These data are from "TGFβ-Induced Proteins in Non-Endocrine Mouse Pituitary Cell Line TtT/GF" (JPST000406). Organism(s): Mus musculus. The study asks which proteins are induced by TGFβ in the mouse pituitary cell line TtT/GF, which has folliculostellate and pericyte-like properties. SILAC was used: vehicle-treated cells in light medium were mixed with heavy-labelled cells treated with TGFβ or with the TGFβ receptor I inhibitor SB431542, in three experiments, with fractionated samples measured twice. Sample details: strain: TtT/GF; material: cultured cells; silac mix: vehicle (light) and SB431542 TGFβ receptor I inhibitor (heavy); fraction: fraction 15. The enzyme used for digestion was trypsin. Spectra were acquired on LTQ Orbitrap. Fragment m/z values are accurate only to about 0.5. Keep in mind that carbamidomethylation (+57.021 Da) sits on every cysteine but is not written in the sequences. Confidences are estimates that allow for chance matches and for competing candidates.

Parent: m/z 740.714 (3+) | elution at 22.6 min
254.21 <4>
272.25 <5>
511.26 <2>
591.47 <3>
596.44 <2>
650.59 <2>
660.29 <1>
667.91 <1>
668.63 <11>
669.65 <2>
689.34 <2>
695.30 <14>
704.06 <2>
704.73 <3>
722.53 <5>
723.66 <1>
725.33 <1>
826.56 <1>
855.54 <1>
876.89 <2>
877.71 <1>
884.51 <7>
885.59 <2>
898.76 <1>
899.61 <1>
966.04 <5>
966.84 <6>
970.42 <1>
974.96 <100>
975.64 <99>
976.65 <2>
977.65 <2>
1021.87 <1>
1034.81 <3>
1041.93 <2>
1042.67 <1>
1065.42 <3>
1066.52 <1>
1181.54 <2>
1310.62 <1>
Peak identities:
884.51 → y(7)
1310.62 → y(10) +ECH
876.89 → y(14)++
974.96 → y(16)++ +PV
650.59 → y(16)+++
695.30 → y(17)+++ +K(+6.02)
272.25 → b(2) +HK(+6.02)
668.63 → b(11)++
1034.81 → b(17)++
966.04 → y(16)-H2O++
254.21 → b(2)-H2O
885.59 → y(7) M+1
Top hit: HK(+6.02)PVTNQVECHPYLTQEK(+6.02), probability 0.99
Modified residues: a heavy SILAC label on K2 and a heavy SILAC label on K18 | Theoretical neutral mass: 2219.1196 Da | Bond coverage: 6 of 17 | Order not fixed by the main ion series: P3-V4, T5-V8, E9-H11, P12-E17